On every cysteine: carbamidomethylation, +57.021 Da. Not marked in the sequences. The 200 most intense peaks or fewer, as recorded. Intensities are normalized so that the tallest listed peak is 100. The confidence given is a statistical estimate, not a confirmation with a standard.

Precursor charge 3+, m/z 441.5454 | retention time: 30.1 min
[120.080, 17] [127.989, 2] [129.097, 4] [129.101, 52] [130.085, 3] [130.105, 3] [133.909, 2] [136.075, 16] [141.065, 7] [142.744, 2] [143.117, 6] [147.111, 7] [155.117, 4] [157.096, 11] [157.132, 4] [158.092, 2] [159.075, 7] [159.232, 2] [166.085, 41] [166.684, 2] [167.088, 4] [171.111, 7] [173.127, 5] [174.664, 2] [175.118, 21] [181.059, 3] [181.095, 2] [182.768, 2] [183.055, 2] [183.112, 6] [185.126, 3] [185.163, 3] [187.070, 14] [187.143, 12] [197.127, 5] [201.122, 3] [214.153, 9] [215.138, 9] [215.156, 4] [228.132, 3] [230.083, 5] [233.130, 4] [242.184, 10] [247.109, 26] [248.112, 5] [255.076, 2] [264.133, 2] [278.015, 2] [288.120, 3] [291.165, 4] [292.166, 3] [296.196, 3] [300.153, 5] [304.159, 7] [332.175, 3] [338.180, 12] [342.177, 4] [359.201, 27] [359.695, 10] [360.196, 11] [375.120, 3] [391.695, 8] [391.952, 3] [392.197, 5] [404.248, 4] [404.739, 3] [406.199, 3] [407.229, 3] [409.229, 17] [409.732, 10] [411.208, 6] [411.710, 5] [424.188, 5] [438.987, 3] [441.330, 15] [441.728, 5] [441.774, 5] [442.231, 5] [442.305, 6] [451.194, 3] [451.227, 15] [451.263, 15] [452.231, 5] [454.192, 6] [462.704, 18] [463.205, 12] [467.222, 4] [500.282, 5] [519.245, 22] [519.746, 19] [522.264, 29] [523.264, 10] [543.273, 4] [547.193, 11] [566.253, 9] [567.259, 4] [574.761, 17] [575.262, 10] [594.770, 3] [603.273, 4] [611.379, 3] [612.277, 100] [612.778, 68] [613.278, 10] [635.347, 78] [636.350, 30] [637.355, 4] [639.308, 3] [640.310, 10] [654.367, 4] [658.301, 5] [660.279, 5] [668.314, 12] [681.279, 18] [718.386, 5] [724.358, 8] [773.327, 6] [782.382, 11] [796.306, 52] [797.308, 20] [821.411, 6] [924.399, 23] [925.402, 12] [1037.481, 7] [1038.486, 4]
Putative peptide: VGELKDDDFER 99%
Molecular formula: C56H87N15O22 | Monoisotopic mass: 1321.6150 Da | Precursor mass error: -0.5 ppm | Intensity explained: 44% | Bonds covered: 10 of 10 | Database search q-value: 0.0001 | Source protein: Dual specificity mitogen-activated protein kinase kinase 2 (MAP2K2, P36507) | Location: 64-74 | Observed mass: 1321.614 Da
Fragment assignments:
612.277  y10++
612.778  y10++ isotope
129.101  a2
796.306  y6
924.399  y7
519.245  y8++
175.118  y1
797.308  y6 isotope
519.746  y8++ isotope
681.279  y5
462.704  y7++
120.080  imm. F
574.761  b10++
451.227  y3
463.205  y7++ isotope
925.402  y7 isotope
157.096  b2
613.278  y10++ 2nd isotope
575.262  b10++ isotope
566.253  y4
1037.481  y8
304.159  y2
454.192  y7-NH3++
452.231  y3 isotope
300.153  internal GEL
603.273  y10-H2O++
1038.486  y8 isotope
567.259  y4 isotope
130.105  a2 isotope
158.092  y1-NH3

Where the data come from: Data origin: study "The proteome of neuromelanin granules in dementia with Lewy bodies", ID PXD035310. Sampled organism(s): Homo sapiens. Proteolysis: trypsin. The measurements used Orbitrap Fusion Lumos as the mass spectrometer and HCD for fragmentation.